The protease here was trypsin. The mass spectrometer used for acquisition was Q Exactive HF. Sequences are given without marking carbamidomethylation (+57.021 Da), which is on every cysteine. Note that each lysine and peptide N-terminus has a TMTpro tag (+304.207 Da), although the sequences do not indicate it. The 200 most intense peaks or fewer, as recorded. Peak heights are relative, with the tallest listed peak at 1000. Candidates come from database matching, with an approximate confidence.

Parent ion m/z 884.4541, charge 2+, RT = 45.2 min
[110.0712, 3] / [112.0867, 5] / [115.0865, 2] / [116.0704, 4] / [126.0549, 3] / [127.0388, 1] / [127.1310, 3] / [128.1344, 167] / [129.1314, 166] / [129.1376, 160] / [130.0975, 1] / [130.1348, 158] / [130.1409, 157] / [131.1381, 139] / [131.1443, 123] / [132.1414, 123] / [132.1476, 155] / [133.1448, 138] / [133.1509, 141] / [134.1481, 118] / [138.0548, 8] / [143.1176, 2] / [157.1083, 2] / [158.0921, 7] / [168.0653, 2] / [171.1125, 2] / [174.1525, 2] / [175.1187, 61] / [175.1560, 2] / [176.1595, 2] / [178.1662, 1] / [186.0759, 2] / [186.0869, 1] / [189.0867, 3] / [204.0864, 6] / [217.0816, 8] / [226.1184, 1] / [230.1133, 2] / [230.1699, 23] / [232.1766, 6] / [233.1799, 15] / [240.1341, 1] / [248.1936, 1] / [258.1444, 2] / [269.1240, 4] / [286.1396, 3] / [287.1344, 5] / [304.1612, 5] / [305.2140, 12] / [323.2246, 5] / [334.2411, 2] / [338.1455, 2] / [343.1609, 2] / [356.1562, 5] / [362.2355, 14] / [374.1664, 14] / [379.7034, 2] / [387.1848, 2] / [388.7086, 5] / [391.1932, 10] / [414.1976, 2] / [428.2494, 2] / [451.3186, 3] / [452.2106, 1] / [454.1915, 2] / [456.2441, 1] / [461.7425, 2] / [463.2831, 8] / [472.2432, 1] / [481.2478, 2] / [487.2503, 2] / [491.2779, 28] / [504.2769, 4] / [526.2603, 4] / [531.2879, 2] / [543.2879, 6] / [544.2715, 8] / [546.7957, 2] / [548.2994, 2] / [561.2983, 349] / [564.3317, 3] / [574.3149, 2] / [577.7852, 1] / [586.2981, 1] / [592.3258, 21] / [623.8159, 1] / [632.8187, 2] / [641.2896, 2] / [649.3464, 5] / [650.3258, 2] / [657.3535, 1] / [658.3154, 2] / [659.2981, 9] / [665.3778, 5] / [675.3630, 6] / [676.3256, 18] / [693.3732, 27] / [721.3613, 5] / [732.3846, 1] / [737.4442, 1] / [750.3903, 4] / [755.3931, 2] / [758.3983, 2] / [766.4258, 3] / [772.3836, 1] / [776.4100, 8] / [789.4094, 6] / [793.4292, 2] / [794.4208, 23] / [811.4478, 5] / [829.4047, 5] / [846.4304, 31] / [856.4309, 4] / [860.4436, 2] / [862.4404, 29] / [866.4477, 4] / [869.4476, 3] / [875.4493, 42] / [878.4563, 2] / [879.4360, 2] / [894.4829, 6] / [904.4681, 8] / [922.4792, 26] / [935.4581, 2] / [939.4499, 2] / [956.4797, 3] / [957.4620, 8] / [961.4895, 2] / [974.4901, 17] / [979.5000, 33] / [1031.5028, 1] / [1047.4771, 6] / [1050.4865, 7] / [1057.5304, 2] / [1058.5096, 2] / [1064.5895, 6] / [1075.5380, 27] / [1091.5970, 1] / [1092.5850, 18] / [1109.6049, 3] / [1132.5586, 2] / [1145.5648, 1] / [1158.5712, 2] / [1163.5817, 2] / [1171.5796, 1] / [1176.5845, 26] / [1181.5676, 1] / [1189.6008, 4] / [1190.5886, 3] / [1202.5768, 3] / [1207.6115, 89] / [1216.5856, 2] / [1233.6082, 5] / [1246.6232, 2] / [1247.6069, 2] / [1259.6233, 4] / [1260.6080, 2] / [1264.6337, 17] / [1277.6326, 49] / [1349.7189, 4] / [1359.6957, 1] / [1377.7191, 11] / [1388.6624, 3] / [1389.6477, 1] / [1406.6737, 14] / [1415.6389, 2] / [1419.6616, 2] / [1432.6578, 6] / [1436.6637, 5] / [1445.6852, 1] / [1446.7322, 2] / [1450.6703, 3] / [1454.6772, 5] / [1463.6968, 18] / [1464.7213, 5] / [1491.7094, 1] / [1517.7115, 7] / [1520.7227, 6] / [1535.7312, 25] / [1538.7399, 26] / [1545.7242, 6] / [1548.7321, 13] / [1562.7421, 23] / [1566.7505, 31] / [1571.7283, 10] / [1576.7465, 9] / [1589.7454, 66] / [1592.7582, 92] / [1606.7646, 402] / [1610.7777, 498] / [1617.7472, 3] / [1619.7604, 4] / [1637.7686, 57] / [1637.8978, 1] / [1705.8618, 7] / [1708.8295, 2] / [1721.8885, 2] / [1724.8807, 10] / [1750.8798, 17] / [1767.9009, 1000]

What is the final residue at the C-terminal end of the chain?
R, that is, arginine.

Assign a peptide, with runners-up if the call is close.
GETTTQGLDGLSER (99%)

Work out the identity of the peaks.
- 112.0867: imm. R-NH3
- 127.1310: reporter
- 128.1344: reporter
- 129.1314: reporter
- 129.1376: reporter
- 130.1348: reporter
- 130.1409: reporter
- 131.1381: reporter
- 131.1443: reporter
- 132.1414: reporter
- 132.1476: reporter
- 133.1448: reporter
- 133.1509: reporter
- 134.1481: reporter
- 157.1083: y1-H2O
- 158.0921: y1-NH3
- 175.1187: y1
- 240.1341: GLS-H2O internal
- 258.1444: GLS internal
- 286.1396: GLD internal
- 287.1344: y2-NH3
- 304.1612: y2
- 305.2140: tag ion
- 334.2411: a1
- 343.1609: GLDG internal
- 362.2355: b1
- 374.1664: y3-NH3
- 387.1848: GLSE internal
- 391.1932: y3
- 414.1976: QGLD internal
- 463.2831: a2
- 487.2503: y4-NH3
- 491.2779: b2
- 504.2769: y4
- 543.2879: y5-H2O
- 544.2715: y5-NH3
- 561.2983: y5
- 564.3317: a3
- 574.3149: b3-H2O
- 592.3258: b3
- 658.3154: y6-H2O
- 659.2981: y6-NH3
- 665.3778: a4
- 675.3630: b4-H2O
- 676.3256: y6
- 693.3732: b4
- 766.4258: a5
- 772.3836: y7-NH3
- 776.4100: b5-H2O
- 789.4094: y7
- 794.4208: b5
- 829.4047: y8-NH3
- 846.4304: y8
- 875.4493: p-H2O^2
- 894.4829: a6
- 904.4681: b6-H2O
- 922.4792: b6
- 956.4797: y9-H2O
- 957.4620: y9-NH3
- 961.4895: b7-H2O
- 974.4901: y9
- 979.5000: b7
- 1057.5304: y10-H2O
- 1058.5096: y10-NH3
- 1064.5895: a8
- 1075.5380: y10
- 1092.5850: b8
- 1158.5712: y11-H2O
- 1176.5845: y11
- 1189.6008: b9-H2O
- 1190.5886: b9-NH3
- 1207.6115: b9
- 1246.6232: b10-H2O
- 1247.6069: b10-NH3
- 1259.6233: y12-H2O
- 1260.6080: y12-NH3
- 1264.6337: b10
- 1277.6326: y12
- 1349.7189: a11
- 1359.6957: b11-H2O
- 1377.7191: b11
- 1388.6624: y13-H2O
- 1389.6477: y13-NH3
- 1406.6737: y13
- 1446.7322: b12-H2O
- 1767.9009: p

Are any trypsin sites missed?
No missed cleavages.